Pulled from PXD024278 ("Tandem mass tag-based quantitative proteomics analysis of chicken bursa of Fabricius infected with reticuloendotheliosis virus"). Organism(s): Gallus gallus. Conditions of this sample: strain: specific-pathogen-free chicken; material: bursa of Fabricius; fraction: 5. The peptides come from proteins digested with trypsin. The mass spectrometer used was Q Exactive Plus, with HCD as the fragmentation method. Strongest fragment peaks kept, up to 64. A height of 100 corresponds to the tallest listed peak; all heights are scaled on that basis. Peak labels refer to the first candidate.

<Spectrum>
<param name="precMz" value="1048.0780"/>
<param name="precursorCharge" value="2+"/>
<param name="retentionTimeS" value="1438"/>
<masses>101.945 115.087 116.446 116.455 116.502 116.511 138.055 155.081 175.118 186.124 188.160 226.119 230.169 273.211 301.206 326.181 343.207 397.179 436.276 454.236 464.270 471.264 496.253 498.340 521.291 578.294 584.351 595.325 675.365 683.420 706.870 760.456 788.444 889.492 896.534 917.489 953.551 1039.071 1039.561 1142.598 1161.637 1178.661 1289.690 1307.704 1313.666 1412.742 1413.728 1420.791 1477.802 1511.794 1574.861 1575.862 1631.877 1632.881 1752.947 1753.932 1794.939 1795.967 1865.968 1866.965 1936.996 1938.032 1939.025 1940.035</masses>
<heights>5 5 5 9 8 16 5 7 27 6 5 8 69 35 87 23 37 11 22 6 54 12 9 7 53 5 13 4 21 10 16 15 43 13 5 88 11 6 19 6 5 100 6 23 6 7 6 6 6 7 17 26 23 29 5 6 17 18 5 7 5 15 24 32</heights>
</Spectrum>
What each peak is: 155.081 (internal GP); 175.118 (y1); 226.119 (internal PQ); 230.169 (cleaved tag); 273.211 (a1); 301.206 (b1); 326.181 (y3-17); 343.207 (y3); 397.179 (internal PQGN); 436.276 (a2); 454.236 (y4-17); 464.270 (b2); 471.264 (y4); 496.253 (internal PQGNV); 521.291 (b3); 584.351 (y5); 675.365 (b5); 683.420 (y6); 760.456 (a6); 788.444 (b6); 889.492 (a7); 896.534 (y8); 917.489 (b7); 953.551 (y9); 1039.071 (prec-18^2); 1039.561 (prec-17^2); 1142.598 (b9); 1161.637 (y11-17); 1178.661 (y11); 1289.690 (y12-18); 1307.704 (y12); 1313.666 (b11); 1412.742 (b12); 1420.791 (y13); 1477.802 (y14); 1511.794 (b13); 1574.861 (y15); 1575.862 (y15 13C); 1631.877 (y16); 1632.881 (y16 13C); 1752.947 (b15); 1794.939 (y17)
Peptide: [TMT6plex]-AYGPGLEPQGNVVLQPAR (near certain)
Theoretical neutral mass: 2094.1425 Da
Measured neutral mass: 2094.141 Da